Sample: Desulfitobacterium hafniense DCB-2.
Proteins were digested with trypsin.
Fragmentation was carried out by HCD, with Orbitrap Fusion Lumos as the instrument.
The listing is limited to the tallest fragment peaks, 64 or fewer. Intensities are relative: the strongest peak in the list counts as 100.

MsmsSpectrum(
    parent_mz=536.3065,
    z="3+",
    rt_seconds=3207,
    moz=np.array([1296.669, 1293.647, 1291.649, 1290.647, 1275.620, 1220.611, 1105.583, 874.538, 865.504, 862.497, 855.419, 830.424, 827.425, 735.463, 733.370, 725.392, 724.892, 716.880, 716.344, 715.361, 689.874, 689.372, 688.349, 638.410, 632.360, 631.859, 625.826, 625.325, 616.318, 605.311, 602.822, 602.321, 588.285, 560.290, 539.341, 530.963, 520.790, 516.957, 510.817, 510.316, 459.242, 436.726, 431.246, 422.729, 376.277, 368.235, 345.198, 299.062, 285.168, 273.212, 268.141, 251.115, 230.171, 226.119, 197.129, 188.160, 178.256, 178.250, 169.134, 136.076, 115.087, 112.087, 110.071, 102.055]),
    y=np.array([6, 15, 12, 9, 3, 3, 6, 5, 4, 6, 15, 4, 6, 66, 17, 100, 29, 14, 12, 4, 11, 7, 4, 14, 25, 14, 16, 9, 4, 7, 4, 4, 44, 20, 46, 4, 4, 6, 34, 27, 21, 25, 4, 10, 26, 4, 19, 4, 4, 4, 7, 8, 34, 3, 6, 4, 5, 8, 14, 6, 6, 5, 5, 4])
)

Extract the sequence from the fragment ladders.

The precursor ion (m/z 536.3065, charge 3+) has a neutral mass of 1605.898 Da.

Take water plus a proton (19.018) as the start and read the y series from the C-terminus:
y1 376.277: +357.259 = K(+229.16)
y2 539.341: +163.064 = Y
y3 638.410: +99.069 = V
y4 735.463: +97.053 = P
Going from the last y ion to the whole peptide (MH+): 871.44 = unidentified residues

b series, read from the N-terminus, beginning at a proton (1.007):
b1 345.198: +344.191 = D with the terminal +229.16
b2 459.242: +114.044 = N
b3 588.285: +129.043 = E
b4 716.344: +128.059 = Q

Across the two ladders, b 716.344 to the complement of y 735.463: 156.11 = R

Match = (+229.16)-DNEQRPVYK(+229.16), mass (calc.) = 1605.888 Da.

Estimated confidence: 99%
Fragment assignments: 376.28 (y_1), 539.34 (y_2), 638.41 (y_3), 735.46 (y_4), 368.24 (y_4^2), 510.32 (y_6^2), 631.86 (y_8^2), 345.20 (b_1), 459.24 (b_2), 588.29 (b_3), 716.34 (b_4), 436.73 (b_5^2), 616.32 (b_8^2), 874.54 (y_5-NH3), 855.42 (b_5-NH3), 431.25 (a_2), 560.29 (a_3), 688.35 (a_4), 169.13 (int PV-CO), 197.13 (int PV), 285.17 (int QR), 102.06 (immonium E), 112.09 (immonium R-NH3), 136.08 (immonium Y), 230.17 (intact tag), 510.82 (y_6^2 isotope)